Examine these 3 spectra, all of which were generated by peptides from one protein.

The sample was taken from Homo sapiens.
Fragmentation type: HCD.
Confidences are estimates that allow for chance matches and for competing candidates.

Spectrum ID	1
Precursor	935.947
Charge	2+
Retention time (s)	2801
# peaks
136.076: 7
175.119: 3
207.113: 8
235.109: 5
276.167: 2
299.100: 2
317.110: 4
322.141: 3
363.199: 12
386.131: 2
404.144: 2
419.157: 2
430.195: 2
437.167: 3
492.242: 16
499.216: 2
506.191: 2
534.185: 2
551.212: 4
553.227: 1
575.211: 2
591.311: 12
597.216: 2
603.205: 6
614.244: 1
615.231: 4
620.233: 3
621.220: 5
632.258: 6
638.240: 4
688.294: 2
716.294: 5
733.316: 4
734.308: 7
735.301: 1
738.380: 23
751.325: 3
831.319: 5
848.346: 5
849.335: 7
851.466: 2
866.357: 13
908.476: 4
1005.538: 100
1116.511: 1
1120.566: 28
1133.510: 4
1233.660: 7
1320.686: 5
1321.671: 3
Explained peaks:
y9: 1005.538
y10: 1120.566
y6: 738.380
y4: 492.242
b8: 866.357
y5: 591.311
y3: 363.199
a2: 207.113
b8-NH3: 849.335
b7-NH3: 734.308
immonium Y: 136.076
y11: 1233.660
y12: 1320.686
b8-H2O: 848.346
b2: 235.109
b6-NH3: 621.220
b7-H2O: 733.316
b6: 638.240
b5: 551.212
b11: 1133.510
y8: 908.476
int SDN: 317.110
y1: 175.119
b3: 322.141
b7: 751.325
b6-H2O: 620.233
b4: 437.167
b5-NH3: 534.185
int DNSL: 430.195
y2: 276.167
int SDNS: 404.144
b4-H2O: 419.157
y7: 851.466
int SDN-H2O: 299.100
Likeliest peptide: AYSDNSLDPGLFVESTR
Confidence: 99%
Next best: -

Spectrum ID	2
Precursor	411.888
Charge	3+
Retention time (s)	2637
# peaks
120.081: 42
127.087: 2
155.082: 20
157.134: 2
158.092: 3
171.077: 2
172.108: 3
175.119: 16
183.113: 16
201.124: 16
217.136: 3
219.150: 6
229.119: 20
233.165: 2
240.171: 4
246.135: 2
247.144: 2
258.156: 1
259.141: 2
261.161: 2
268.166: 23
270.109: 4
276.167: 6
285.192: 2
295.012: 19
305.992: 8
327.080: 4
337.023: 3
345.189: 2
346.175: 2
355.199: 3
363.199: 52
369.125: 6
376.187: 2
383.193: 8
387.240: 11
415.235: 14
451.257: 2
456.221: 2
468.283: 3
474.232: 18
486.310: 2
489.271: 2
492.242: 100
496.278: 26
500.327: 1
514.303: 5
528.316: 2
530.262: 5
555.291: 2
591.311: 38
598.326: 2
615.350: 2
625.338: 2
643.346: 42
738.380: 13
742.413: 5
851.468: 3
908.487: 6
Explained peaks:
y4: 492.242
y3: 363.199
immonium F: 120.081
b6: 643.346
y5: 591.311
b5: 496.278
int PGL: 268.166
b2: 229.119
int PG: 155.082
y4-H2O: 474.232
a2: 201.124
y1: 175.119
int PGLF: 415.235
y6: 738.380
b4: 383.193
y2: 276.167
int FV-CO: 219.150
y8: 908.487
b7: 742.413
int PGLFV: 514.303
int DPG: 270.109
a5: 468.283
y1-NH3: 158.092
y7: 851.468
a4: 355.199
int FV: 247.144
int PG-CO: 127.087
b6-H2O: 625.338
int LF-CO: 233.165
y2-NH3: 259.141
y3-H2O: 345.189
int FVE: 376.187
a6: 615.350
int LF: 261.161
int LFVE: 489.271
y3-NH3: 346.175
y2-H2O: 258.156
Likeliest peptide: LDPGLFVESTR
Confidence: 99%
Next best: -

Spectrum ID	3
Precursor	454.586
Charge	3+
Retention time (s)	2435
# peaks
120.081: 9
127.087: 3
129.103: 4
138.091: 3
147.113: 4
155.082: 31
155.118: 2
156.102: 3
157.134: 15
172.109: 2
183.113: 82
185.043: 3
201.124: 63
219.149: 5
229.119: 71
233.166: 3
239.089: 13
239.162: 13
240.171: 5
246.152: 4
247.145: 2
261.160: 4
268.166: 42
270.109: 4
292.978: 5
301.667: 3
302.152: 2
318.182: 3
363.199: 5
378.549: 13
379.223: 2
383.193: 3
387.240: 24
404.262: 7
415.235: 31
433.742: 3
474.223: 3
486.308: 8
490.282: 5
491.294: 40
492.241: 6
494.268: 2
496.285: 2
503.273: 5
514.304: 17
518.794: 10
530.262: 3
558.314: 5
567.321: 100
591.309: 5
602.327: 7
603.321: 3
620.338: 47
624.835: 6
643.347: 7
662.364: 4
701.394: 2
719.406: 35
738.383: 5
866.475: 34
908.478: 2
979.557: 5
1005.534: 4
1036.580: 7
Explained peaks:
y10^2: 567.321
b2: 229.119
a2: 201.124
y5: 620.338
int PGL: 268.166
y4: 491.294
y6: 719.406
y7: 866.475
int PGLF: 415.235
int PG: 155.082
y3-NH3: 387.240
int PGLFV: 514.304
y10^3: 378.549
y9^2: 518.794
immonium F: 120.081
y5-H2O: 602.327
y9: 1036.580
b6: 643.347
y3: 404.262
y11^2: 624.835
y8^2: 490.282
y8: 979.557
int FV-CO: 219.149
y10-H2O^2: 558.314
y1: 147.113
y4^2: 246.152
int DPG: 270.109
y1-H2O: 129.103
int LF: 261.160
y7^2: 433.742
int GLF: 318.182
int PG-CO: 127.087
b4: 383.193
int LF-CO: 233.166
y5-H2O^2: 301.667
int FV: 247.145
y6-H2O: 701.394
Likeliest peptide: LDPGLFVESTRK
Confidence: 99%
Next best: -

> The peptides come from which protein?
Max-like protein X (MLX, Q9UH92).

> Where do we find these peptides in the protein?
AYSDNSLDPGLFVESTR (72-88), LDPGLFVESTR (78-88), LDPGLFVESTRK (78-89).

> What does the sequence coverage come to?
They cover 6% of the protein, 18 of its 298 residues.